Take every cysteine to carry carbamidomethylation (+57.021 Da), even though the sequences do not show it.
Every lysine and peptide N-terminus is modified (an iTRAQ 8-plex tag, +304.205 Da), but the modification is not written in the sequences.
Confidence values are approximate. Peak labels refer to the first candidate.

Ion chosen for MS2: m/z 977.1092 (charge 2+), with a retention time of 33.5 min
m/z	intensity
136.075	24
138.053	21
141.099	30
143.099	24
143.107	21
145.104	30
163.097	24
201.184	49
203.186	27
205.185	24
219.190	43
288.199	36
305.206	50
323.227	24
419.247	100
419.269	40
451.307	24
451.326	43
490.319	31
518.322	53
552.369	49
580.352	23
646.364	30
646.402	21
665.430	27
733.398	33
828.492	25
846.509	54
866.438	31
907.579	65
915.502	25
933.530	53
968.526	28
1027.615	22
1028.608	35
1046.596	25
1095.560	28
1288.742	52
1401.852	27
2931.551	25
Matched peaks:
y5+	907.579
b5+	846.509
b6+	933.530
b2+	518.322
b9+	1288.742
y2+	552.369
y1+	451.326
b7-H2O+	1028.608
b10+	1401.852
b7+	1046.596
b5-H2O+	828.492
Top candidate: NVQSLSILEITK
Reliability: 99%
Mods: only the fixed ones | Molecular formula: C73[13C]14H153N21[15N]2O26 | Intensity explained: 34% | Cleavages seen: 7 of 11 | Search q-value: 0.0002 | Measured neutral mass: 1952.204 Da | Order not fixed by the main ion series: N1-V2, Q3-L5, L8-E9

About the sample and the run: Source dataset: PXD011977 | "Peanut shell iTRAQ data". Origin (species): Arachis hypogaea. Digestion: trypsin. The measurements were made on TripleTOF 5600.